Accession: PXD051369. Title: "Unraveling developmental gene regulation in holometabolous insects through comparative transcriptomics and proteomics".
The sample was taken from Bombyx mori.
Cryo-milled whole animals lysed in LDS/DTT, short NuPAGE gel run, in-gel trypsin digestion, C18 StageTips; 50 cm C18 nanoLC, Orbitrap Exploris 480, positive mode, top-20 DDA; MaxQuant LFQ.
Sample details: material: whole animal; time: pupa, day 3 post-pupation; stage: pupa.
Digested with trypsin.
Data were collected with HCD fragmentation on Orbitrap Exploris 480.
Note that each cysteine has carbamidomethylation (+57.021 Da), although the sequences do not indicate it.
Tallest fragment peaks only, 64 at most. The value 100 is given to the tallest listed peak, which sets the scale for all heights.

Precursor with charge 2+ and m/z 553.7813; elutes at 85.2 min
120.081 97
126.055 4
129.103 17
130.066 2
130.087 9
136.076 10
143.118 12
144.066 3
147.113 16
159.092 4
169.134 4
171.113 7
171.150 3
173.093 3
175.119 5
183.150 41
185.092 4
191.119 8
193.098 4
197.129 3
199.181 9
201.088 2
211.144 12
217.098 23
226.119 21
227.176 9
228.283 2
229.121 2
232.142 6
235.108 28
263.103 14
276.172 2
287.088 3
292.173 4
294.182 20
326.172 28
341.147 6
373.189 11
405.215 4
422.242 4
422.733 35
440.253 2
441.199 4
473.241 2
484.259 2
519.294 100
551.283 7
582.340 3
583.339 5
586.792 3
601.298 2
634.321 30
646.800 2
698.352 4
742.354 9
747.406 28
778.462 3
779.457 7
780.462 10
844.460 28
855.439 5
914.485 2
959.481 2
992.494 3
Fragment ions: imm. F 120.081; y1-H2O 129.103; y1-NH3 130.087; y1 147.113; PL-CO internal 183.150; PL internal 211.144; PQ internal 226.119; LD internal 229.121; a2 235.108; b2 263.103; y2-H2O 276.172; y2 294.182; DPL internal 326.172; DPQ internal 341.147; PQF internal 373.189; y3-NH3 405.215; y3 422.242; y7++ 422.733; DPLD internal 441.199; b4 473.241; y4 519.294; PLDPQ internal 551.283; y5 634.321; PLDPQF internal 698.352; y6 747.406; y7 844.460; y8 959.481
Leading candidate: FDPLDPQFK [99%]
Elemental formula: C53H75N11O15
Calculated mass: 1105.5444 Da
Mass error: +3.3 ppm
Intensity explained: 75%
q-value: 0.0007
Measured neutral mass: 1105.548 Da